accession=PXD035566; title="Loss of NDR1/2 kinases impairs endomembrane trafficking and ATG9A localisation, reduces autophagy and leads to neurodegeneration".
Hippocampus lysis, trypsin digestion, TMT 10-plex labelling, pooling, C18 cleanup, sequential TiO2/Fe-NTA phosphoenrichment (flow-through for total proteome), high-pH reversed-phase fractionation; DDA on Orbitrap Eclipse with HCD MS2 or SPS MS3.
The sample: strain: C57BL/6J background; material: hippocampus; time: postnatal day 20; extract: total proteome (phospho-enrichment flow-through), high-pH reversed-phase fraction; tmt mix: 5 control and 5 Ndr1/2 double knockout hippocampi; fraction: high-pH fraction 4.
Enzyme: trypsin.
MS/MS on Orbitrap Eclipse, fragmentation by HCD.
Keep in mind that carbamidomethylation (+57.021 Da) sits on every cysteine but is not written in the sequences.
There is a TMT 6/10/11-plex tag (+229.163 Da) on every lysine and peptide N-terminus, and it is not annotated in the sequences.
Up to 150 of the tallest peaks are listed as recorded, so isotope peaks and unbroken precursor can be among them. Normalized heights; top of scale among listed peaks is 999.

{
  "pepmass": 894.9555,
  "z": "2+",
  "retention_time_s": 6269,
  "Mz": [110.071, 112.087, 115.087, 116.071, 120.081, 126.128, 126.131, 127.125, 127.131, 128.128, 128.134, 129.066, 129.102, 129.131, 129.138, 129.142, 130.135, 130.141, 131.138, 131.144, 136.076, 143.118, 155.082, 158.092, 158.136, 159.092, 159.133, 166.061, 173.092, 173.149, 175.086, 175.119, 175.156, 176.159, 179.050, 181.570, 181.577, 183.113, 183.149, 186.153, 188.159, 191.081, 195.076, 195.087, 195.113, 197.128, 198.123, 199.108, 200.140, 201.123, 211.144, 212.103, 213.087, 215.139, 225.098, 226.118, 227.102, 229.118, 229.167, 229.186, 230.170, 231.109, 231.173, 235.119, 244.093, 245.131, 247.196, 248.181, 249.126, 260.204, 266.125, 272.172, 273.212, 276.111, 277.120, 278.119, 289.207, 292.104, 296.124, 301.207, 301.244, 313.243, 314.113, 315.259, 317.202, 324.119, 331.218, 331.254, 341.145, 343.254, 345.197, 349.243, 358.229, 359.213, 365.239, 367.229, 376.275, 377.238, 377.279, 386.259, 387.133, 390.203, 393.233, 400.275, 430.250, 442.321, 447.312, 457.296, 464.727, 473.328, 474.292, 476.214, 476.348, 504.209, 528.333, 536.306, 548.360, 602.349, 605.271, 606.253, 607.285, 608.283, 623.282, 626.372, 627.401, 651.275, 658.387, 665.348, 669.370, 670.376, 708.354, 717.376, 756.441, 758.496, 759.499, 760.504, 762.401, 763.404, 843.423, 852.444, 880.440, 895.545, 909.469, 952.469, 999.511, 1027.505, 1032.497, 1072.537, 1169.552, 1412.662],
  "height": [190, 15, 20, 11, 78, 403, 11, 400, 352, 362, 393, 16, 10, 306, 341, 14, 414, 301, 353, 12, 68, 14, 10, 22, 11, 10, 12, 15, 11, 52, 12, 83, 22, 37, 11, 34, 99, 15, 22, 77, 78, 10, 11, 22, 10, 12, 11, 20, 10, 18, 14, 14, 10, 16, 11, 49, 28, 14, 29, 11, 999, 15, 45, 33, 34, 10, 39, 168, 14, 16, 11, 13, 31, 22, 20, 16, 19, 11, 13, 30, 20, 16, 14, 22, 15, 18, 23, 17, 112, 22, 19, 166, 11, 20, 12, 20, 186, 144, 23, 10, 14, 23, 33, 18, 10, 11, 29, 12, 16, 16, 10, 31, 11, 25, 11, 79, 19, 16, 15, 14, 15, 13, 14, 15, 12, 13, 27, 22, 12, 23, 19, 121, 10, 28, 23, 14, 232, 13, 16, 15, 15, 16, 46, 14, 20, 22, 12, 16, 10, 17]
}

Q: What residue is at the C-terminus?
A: K (lysine).

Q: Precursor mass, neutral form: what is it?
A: Applying (m/z − 1.00728) × 2 yields 1787.896 Da.

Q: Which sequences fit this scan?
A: FPQDYFPECK [very strong]

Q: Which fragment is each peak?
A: 376.275 y1+ | 536.306 y2+ | 665.348 y3+ | 762.401 y4+ | 909.469 y5+ | 1072.537 y6+ | 1412.662 y9+ | 377.238 b1+ | 474.292 b2+ | 602.349 b3+ | 717.376 b4+ | 880.440 b5+ | 1027.505 b6+ | 1169.552 y7-H2O+ | 349.243 a1+ | 852.444 a5+ | 999.511 a6+ | 341.145 internal PQD | 387.133 internal PEC | 504.209 internal PQDY | 651.275 internal PQDYF | 120.081 immonium F | 136.076 immonium Y | 230.170 intact tag | 126.128 reporter | 126.131 reporter | 127.125 reporter | 127.131 reporter | 128.128 reporter | 128.134 reporter | 129.131 reporter | 129.138 reporter | 129.142 reporter | 130.135 reporter | 130.141 reporter | 131.138 reporter | 131.144 reporter | 231.173 intact tag isotope | 377.279 y1+ isotope | 763.404 y4+ isotope